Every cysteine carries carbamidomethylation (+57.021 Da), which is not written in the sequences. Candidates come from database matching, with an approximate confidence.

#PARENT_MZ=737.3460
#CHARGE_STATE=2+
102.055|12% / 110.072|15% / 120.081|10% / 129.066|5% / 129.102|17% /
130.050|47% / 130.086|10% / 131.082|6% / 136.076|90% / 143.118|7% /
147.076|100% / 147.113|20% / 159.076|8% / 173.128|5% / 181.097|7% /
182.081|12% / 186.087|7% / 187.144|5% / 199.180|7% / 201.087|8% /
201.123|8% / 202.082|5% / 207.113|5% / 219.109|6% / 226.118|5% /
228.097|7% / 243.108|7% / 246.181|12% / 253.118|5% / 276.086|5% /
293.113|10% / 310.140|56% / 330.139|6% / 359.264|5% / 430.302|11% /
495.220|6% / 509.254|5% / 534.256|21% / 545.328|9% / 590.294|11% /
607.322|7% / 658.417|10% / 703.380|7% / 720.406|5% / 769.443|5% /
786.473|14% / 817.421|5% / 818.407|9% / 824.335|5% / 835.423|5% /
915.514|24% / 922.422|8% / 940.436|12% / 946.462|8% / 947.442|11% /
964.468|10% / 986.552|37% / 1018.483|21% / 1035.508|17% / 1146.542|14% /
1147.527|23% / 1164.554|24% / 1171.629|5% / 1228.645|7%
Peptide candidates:
#1 QLVHELDEAEYQ | high, 99%
Mods: none
Explained intensity: 59%
Bond coverage: 7 of 11
Precursor neutral mass: 1472.677 Da
Specificity: one end was not made by the enzyme
Ions assigned:
| m/z | ion |
|---|---|
| 102.055 | imm(E) |
| 110.072 | imm(H) |
| 129.066 | y(1)-H2O |
| 130.050 | y(1)-NH3 |
| 136.076 | imm(Y) |
| 147.076 | y(1) |
| 201.087 | int EA |
| 293.113 | y(2)-NH3 |
| 310.140 | y(2) |
| 495.220 | int HELD |
| 509.254 | b(9)-H2O++ |
| 590.294 | b(5)-NH3 |
| 607.322 | b(5) |
| 703.380 | b(6)-NH3 |
| 720.406 | b(6) |
| 817.421 | b(7)-H2O |
| 818.407 | b(7)-NH3 |
| 835.423 | b(7) |
| 946.462 | b(8)-H2O |
| 947.442 | b(8)-NH3 |
| 964.468 | b(8) |
| 1018.483 | b(9)-NH3 |
| 1035.508 | b(9) |
| 1146.542 | b(10)-H2O |
| 1147.527 | b(10)-NH3 |
| 1164.554 | b(10) |

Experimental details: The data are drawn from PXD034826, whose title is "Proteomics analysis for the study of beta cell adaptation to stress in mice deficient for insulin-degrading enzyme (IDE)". Derived from Mus musculus. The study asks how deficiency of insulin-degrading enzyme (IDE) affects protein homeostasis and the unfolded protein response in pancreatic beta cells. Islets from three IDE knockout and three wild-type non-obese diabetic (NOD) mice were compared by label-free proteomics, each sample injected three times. Conditions of this sample: strain: NOD; material: pancreatic islets. Digestion was done with trypsin. These spectra were measured on timsTOF. The software merged each recognised isotope cluster into one peak at charge 1.